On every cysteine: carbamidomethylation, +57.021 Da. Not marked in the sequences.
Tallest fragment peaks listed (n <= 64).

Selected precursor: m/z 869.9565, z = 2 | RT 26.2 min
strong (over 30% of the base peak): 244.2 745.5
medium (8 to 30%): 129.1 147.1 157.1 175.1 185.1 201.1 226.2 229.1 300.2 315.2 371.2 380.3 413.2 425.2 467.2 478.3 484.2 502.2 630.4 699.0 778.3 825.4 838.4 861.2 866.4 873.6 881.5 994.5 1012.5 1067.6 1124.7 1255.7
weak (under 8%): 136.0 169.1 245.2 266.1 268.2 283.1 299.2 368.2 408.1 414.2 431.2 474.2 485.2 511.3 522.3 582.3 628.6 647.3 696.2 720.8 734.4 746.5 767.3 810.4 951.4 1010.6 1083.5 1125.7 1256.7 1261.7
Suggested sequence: AINNAMGGHKPAVYAPK (0.99)
Molecular formula: C77H123N23O21S
Mass error: -0.0 ppm
Bond coverage: 13 of 16
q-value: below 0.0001
Protein match: 3-oxoacyl-[acyl-carrier-protein] synthase 2 (MSMEG_4328, A0R0B5)
Position in protein: 325-341
Neutral mass: 1737.898 Da
Residues the ladder does not order: A1-I2, P11-V13
Labelled peaks:
* 147.1 = y1
* 244.2 = y2
* 315.2 = y3
* 478.3 = y4
* 745.5 = y7
* 873.6 = y8
* 1010.6 = y9
* 1067.6 = y10
* 1124.7 = y11
* 1255.7 = y12
* 628.6 = y12²⁺
* 185.1 = b2
* 299.2 = b3
* 413.2 = b4
* 484.2 = b5
* 866.4 = b9
* 994.5 = b10
* 1261.7 = b13
* 129.1 = y1-H2O
* 226.2 = y2-H2O
* 630.4 = y6-H2O
* 467.2 = b5-NH3
* 157.1 = a2
* 838.4 = a9
* 861.2 = precursor-H2O²⁺
* 136.0 = imm Y
* 485.2 = b5 M+1
* 746.5 = y7 M+1
* 1125.7 = y11 M+1
* 1256.7 = y12 M+1

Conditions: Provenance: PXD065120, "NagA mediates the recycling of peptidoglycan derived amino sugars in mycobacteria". Source organism: Mycolicibacterium smegmatis. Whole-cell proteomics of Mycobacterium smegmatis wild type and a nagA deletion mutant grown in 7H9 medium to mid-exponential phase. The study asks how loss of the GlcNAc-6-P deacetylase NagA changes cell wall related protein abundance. Sample conditions: material: whole cells; medium: Middlebrook 7H9; time: mid-exponential phase (OD600 0.8); genotype: nagA deletion mutant. Peptides were produced with trypsin as the protease. The data come from Orbitrap Fusion. The fragment scans are low resolution (about ±0.5 m/z).